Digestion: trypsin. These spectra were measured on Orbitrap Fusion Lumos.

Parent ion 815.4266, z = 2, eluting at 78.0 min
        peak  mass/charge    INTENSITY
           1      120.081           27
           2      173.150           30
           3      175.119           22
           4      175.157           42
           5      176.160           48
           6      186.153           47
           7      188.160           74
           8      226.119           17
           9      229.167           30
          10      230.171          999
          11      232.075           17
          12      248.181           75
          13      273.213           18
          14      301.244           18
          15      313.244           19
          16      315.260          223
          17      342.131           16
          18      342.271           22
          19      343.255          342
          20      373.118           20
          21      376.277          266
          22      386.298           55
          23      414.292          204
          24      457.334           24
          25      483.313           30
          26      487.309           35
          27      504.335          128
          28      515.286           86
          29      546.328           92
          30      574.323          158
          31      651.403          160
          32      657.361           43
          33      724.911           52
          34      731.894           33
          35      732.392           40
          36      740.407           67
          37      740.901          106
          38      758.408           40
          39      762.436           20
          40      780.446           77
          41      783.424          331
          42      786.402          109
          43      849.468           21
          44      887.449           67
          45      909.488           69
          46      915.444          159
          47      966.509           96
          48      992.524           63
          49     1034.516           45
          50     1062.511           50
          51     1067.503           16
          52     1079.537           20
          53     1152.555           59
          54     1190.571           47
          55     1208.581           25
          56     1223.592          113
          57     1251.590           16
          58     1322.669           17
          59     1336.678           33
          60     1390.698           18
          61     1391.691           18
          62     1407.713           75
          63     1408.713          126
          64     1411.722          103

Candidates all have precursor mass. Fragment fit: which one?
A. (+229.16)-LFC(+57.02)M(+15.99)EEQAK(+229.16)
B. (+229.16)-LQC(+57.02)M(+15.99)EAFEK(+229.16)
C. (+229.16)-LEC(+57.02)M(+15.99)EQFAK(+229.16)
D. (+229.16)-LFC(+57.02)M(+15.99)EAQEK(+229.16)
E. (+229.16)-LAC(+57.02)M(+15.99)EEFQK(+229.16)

E, that is, (+229.16)-LAC(+57.02)M(+15.99)EEFQK(+229.16). Matching b and y ions: 2 for A, 2 for B, 2 for C, 2 for D and 8 for E.

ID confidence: high
What each peak is:
230.171 → tag ion
343.255 → b1
783.424 → p-CH4SO++
376.277 → y1
315.260 → a1
414.292 → b2
651.403 → y3
915.444 → b6-CH4SO
574.323 → b3
504.335 → y2
1223.592 → y8-CH4SO
786.402 → b5-CH4SO
546.328 → a3
780.446 → y4
909.488 → y5
992.524 → y6-CH4SO
1152.555 → y7-CH4SO
386.298 → a2
1062.511 → b7-CH4SO
1190.571 → b8-CH4SO
657.361 → b4-CH4SO
487.309 → y2-NH3
120.081 → imm(F)
762.436 → y4-H2O